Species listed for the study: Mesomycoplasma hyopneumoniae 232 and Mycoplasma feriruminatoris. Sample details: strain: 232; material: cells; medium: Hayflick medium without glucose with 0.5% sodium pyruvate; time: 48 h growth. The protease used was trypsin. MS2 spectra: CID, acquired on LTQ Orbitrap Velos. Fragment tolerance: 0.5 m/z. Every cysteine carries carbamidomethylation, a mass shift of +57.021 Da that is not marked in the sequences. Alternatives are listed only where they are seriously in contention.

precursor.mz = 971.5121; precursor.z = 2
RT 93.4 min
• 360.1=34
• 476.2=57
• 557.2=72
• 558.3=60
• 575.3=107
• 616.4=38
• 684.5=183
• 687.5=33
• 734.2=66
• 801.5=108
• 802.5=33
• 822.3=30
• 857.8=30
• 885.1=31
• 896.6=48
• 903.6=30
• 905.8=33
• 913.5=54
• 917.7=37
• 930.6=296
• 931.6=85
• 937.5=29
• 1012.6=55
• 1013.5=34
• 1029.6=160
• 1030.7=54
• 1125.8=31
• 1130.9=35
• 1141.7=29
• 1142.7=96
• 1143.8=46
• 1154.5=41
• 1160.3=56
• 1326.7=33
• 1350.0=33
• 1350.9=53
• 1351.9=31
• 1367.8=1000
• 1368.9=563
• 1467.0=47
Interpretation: TNMEVPQLVENANTLLR
Reliability: near certain, 99%
Mods: none | Elemental formula: C82H140N24O28S | Error: +5.5 ppm | Bond coverage: 8 of 16 | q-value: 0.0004 | From protein: Large ribosomal subunit protein uL1 (rplA, Q600J7) | Protein's organism: Mesomycoplasma hyopneumoniae | Precursor neutral mass: 1941.010 Da | Order taken from the database: T1-E4, P6-Q7, N13-R17
Peak annotations: 616.4 (y5), 687.5 (y6), 801.5 (y7), 930.6 (y8), 1029.6 (y9), 1142.7 (y10), 1367.8 (y12), 684.5 (y12++), 1467.0 (y13), 476.2 (b4), 575.3 (b5), 1141.7 (b10), 1326.7 (b12), 1125.8 (y10-NH3), 1350.0 (y12-H2O), 1350.9 (y12-NH3), 557.2 (b5-H2O), 896.6 (b8-NH3), 802.5 (y7 iso1), 931.6 (y8 iso1), 1030.7 (y9 iso1), 1143.8 (y10 iso1), 1351.9 (y12-NH3 iso1), 1368.9 (y12 iso1)